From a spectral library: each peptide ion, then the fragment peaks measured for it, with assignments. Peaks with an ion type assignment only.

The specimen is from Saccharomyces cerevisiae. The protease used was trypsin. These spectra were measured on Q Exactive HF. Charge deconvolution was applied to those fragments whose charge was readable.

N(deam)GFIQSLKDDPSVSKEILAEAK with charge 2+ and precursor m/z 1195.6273
218.150 9 y2
320.124 52 b3
329.182 12 y3-H2O
347.193 8 y3
418.229 20 y4
433.208 19 b4
531.313 20 y5
561.265 6 b5
630.288 7 b6-H2O
644.400 10 y6
648.297 11 b6
743.367 9 b7-H2O
773.439 9 y7
988.567 15 y9
1004.504 31 b9
1119.531 87 b10
1138.118 6 y21++
1271.718 100 y12
1384.686 6 b13-H2O
1386.738 26 y13
1402.684 13 b13
1483.770 7 y14-H2O
1501.770 29 y14
1611.851 7 y15-H2O
1629.868 32 y15
1742.952 10 y16
1746.857 9 b16
1829.992 16 y17
1958.043 12 y18
2071.123 6 y19
2173.104 8 b20
2275.203 11 y21
How sure: very high, 99%